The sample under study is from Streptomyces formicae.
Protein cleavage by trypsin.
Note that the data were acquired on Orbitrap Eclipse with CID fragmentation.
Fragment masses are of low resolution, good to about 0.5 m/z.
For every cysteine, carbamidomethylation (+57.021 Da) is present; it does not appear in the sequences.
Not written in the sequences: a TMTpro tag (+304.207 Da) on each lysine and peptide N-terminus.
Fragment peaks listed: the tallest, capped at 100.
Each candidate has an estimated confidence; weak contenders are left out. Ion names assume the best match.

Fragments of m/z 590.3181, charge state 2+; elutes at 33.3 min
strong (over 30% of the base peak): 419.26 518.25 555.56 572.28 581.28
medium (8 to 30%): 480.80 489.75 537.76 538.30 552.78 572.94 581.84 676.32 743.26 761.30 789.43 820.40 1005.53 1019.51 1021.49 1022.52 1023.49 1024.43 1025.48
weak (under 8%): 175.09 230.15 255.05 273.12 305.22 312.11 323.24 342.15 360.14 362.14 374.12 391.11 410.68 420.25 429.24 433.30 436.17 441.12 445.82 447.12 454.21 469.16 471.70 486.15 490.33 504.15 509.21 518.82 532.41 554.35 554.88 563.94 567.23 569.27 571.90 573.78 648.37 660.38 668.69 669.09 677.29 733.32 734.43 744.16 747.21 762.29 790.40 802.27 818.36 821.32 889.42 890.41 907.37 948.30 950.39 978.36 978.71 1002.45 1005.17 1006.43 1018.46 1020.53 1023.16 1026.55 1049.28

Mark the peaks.
175.09,y1
391.11,y3
433.30,b2
532.41,b3
581.28,precursor-H2O²⁺
648.37,y6
660.38,b5
789.43,b6
790.40,b6+i
890.41,b7
1005.53,b8
1006.43,b8+i

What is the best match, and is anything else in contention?
GAVGAETDR, very high

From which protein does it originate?
HTH gntR-type domain-containing protein (KY5_2987, A0A291Q943), residues 137 to 145.

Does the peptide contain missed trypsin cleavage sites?
No site was missed.

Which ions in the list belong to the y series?
y1, y3 and y6.

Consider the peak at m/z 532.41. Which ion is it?
At m/z 532.41 the ion is b3, which denotes the first 3 residues (GAV), charge 1+.